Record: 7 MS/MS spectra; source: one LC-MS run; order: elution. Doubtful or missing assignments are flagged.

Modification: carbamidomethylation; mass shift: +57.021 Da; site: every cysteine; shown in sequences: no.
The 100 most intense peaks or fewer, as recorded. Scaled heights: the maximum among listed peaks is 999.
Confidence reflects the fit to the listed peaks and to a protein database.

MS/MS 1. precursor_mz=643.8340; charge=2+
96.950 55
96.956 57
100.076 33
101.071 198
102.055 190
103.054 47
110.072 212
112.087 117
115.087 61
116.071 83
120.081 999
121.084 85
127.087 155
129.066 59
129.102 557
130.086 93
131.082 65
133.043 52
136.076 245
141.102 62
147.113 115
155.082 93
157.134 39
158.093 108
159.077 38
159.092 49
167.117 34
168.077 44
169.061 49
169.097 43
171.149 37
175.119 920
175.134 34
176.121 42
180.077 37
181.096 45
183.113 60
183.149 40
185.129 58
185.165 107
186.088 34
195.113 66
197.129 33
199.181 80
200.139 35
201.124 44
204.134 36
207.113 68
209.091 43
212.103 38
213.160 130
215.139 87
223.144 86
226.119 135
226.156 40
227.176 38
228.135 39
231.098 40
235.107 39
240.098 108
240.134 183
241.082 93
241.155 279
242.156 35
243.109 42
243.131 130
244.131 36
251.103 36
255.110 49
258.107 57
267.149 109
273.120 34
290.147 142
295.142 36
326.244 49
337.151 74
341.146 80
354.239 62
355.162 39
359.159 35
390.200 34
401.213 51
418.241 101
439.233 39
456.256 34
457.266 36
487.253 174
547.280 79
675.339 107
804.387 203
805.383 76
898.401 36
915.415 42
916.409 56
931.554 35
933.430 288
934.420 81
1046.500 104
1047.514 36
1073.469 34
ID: [Formyl]-VLLEEQEKDR (high, 90%)
Calculated monoisotopic mass: 1285.6514 Da; Explained intensity: 36%; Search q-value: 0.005; Order taken from the database: V1-L2
Peak assignments: 175.12 -> y1 | 933.43 -> y7 | 241.16 -> b2 | 804.39 -> y6 | 101.07 -> imm(Q) | 102.06 -> imm(E) | 290.15 -> y2 | 213.16 -> a2 | 112.09 -> imm(R-NH3) | 158.09 -> y1-NH3 | 675.34 -> y5 | 1046.50 -> y8 | 418.24 -> y3 | 223.14 -> b2-H2O | 547.28 -> y4 | 805.38 -> y6 isotope | 354.24 -> b3 | 916.41 -> y7-NH3 | 401.21 -> y3-NH3 | 326.24 -> a3 | 176.12 -> y1 isotope | 915.42 -> y7-H2O | 242.16 -> b2 isotope | 273.12 -> y2-NH3 | 100.08 -> a1

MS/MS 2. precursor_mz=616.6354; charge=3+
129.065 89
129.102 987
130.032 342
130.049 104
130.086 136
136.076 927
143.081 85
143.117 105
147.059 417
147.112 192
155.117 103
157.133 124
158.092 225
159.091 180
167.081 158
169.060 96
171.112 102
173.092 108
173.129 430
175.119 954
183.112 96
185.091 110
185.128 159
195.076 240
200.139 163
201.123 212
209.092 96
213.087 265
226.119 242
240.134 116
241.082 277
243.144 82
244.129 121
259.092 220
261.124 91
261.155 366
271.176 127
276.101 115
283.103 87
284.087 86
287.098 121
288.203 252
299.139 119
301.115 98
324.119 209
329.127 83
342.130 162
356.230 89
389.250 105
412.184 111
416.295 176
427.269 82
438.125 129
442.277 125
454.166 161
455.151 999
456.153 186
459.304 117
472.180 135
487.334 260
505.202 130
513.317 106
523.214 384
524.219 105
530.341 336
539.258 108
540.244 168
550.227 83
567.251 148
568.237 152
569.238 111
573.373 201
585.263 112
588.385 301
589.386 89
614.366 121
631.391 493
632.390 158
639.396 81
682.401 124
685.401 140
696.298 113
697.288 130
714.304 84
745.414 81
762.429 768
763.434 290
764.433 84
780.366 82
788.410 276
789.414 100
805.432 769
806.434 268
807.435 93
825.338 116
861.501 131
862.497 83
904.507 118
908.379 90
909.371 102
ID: unknown

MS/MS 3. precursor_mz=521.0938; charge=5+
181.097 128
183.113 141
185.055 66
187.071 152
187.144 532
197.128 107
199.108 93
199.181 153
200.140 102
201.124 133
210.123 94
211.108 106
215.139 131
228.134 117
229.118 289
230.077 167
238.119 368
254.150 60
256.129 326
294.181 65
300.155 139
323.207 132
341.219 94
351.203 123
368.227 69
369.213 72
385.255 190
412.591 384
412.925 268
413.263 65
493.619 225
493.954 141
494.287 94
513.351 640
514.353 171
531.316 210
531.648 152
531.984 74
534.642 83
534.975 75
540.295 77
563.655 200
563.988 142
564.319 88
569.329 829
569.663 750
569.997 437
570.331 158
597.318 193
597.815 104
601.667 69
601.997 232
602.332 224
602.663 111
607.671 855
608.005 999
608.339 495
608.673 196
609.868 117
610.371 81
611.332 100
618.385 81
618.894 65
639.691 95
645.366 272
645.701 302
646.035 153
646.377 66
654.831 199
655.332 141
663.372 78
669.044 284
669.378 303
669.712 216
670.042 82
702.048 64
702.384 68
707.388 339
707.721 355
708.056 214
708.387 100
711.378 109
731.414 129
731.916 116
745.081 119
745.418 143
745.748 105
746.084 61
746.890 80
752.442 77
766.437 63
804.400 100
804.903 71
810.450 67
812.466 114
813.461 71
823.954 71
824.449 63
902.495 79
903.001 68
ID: unidentified

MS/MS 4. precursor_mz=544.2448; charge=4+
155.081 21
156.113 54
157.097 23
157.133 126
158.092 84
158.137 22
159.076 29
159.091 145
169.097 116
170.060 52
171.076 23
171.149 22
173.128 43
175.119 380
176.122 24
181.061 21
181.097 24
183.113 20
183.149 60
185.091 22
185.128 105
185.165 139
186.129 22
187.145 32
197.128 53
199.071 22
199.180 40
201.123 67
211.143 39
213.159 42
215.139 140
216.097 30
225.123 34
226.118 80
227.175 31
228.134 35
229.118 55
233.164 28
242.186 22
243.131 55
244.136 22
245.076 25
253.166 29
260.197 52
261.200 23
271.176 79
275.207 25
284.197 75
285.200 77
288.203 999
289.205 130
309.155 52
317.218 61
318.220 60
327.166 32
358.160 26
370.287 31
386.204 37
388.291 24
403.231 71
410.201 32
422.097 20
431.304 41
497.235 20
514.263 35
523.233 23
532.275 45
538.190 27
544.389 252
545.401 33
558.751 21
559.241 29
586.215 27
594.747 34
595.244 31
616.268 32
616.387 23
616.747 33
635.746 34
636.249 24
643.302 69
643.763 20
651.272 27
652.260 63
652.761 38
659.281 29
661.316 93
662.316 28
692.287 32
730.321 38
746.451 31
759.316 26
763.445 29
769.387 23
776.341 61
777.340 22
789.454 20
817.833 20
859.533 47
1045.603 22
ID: IPAGTTSYLVNQDDEEDLR and a calcium ion in place of two protons (+37.947 Da), position not fixed by the fragments (low, 45%); LPAGTTSYLVNQDDEEDLR plus a calcium ion in place of two protons (+37.947 Da), site not determined (low, 45%)
These differ only by I and L, which have the same mass.
Peak assignments for the leading candidate: 288.20 -> y2 | 175.12 -> y1 | 185.17 -> int(LV-CO) | 289.21 -> y2 isotope | 169.10 -> int(PA) | 661.32 -> y5 | 158.09 -> y1-NH3 | 226.12 -> int(PAG) | 271.18 -> y2-NH3 | 403.23 -> y3 | 643.30 -> y5-H2O | 201.12 -> int(DL-CO) | 776.34 -> y6 | 183.15 -> a2 | 229.12 -> int(DL) | 532.28 -> y4 | 213.16 -> int(LV) | 211.14 -> b2 | 386.20 -> y3-NH3 | 514.26 -> y4-H2O | 635.75 -> y10++ | 327.17 -> int(PAGT) | 692.29 -> y11++ | 159.08 -> int(GT) | 662.32 -> y5 isotope | 586.22 -> y9++ | 358.16 -> int(EDL) | 759.32 -> y6-NH3 | 245.08 -> int(DE) | 636.25 -> y10++ isotope | 176.12 -> y1 isotope | 777.34 -> y6 isotope

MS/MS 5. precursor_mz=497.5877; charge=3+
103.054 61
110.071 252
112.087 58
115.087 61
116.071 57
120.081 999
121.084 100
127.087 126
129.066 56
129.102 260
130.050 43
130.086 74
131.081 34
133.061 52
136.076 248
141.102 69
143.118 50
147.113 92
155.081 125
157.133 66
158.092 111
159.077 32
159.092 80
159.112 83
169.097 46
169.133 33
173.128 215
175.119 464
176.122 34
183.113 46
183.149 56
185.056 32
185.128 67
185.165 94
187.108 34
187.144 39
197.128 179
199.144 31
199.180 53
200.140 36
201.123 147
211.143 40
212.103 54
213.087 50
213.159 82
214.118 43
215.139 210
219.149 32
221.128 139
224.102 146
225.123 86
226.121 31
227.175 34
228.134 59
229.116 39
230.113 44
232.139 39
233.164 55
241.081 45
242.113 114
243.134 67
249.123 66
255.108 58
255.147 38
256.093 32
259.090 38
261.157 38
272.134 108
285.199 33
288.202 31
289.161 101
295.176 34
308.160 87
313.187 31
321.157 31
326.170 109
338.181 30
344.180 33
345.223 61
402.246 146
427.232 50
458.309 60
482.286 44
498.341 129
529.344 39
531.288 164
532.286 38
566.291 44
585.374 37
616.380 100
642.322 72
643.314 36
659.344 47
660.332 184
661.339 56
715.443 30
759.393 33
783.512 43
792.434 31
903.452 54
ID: ELTFPGSVQ[Deamidated]EINR (very high, 99%)
Calculated monoisotopic mass: 1489.7413 Da; Explained intensity: 41%; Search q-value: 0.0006; Order taken from the database: E1-L2, F4-P5, G6-S7
Peak assignments: 120.08 -> imm(F) | 175.12 -> y1 | 215.14 -> a2 | 660.33 -> y5 | 531.29 -> y4 | 402.25 -> y3 | 224.10 -> int(PGS-H2O) | 242.11 -> int(PGS) | 158.09 -> y1-NH3 | 326.17 -> b3-H2O | 272.13 -> y2-NH3 | 289.16 -> y2 | 121.08 -> imm(F) isotope | 225.12 -> b2-H2O | 642.32 -> y5-H2O | 243.13 -> b2 | 112.09 -> imm(R-NH3) | 661.34 -> y5 isotope | 903.45 -> y8 | 532.29 -> y4 isotope | 176.12 -> y1 isotope | 759.39 -> y6 | 344.18 -> b3

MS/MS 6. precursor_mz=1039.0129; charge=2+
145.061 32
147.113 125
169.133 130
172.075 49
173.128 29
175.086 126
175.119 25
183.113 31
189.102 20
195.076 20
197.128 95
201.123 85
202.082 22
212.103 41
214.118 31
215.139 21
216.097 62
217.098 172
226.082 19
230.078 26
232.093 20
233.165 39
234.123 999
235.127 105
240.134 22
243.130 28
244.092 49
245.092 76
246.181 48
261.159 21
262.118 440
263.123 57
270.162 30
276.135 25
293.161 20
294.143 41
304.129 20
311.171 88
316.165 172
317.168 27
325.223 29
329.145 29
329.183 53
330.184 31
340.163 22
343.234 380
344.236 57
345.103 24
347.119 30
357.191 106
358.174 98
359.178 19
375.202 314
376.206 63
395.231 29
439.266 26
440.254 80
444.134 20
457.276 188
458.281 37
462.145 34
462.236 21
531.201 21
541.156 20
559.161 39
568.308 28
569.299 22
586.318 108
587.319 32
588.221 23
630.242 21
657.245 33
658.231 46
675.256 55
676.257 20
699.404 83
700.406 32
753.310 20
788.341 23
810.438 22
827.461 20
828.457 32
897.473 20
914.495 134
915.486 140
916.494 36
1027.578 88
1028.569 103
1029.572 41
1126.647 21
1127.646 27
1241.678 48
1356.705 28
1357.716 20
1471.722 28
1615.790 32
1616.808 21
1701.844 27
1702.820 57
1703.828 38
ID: NFLSGSDDN[Deamidated]VISQIENPVK (high, 95%)
Calculated monoisotopic mass: 2076.0011 Da; Explained intensity: 73%; Order taken from the database: N1-F2, G5-S6
Peak assignments: 234.12 -> a2 | 262.12 -> b2 | 343.23 -> y3 | 375.20 -> b3 | 457.28 -> y4 | 914.50 -> y8 | 169.13 -> int(PV-CO) | 147.11 -> y1 | 586.32 -> y5 | 357.19 -> b3-H2O | 235.13 -> a2 isotope | 358.17 -> b3-NH3 | 197.13 -> int(PV) | 311.17 -> int(NPV) | 1027.58 -> y9 | 201.12 -> int(LS) | 699.40 -> y6 | 440.25 -> y4-NH3 | 245.09 -> b2-NH3 | 376.21 -> b3 isotope | 216.10 -> int(SQ) | 344.24 -> y3 isotope | 1702.82 -> y16 | 263.12 -> b2 isotope | 329.18 -> int(ISQ) | 244.09 -> int(EN) | 246.18 -> y2 | 1241.68 -> y11 | 212.10 -> int(NP) | 233.17 -> int(FL-CO) | 1703.83 -> y16 isotope | 458.28 -> y4 isotope | 145.06 -> int(SG) | 1615.79 -> y15 | 587.32 -> y5 isotope | 700.41 -> y6 isotope | 183.11 -> int(LS-H2O) | 347.12 -> int(SGSD) | 173.13 -> int(LS-CO) | 325.22 -> y3-H2O | 568.31 -> y5-H2O | 1471.72 -> y13 | 1356.71 -> y12 | 1127.65 -> y10 isotope | 439.27 -> y4-H2O | 810.44 -> y7-NH3 | 261.16 -> int(FL) | 462.24 -> b4 | 1126.65 -> y10 | 232.09 -> int(SGS) | 827.46 -> y7 | 897.47 -> y8-NH3 | 1357.72 -> y12 isotope | 226.08 -> int(EN-H2O) | 359.18 -> b3-NH3 isotope

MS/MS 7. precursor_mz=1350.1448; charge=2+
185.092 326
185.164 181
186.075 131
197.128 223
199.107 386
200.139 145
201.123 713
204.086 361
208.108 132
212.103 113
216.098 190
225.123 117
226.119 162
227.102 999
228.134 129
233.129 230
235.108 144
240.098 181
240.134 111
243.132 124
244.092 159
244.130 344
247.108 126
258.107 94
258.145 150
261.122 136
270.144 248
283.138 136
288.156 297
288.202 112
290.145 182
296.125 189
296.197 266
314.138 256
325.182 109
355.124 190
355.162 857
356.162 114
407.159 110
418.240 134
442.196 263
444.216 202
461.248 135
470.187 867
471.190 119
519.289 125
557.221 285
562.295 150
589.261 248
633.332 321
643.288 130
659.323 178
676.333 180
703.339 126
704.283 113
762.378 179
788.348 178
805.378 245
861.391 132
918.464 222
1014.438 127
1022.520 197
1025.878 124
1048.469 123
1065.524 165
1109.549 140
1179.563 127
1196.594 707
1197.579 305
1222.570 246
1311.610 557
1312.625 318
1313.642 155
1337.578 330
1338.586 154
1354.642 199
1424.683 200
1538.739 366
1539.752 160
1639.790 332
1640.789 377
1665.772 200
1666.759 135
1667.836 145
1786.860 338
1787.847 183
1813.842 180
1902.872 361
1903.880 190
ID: none found

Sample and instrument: Peptides were generated by digestion with trypsin. Fragmentation = HCD.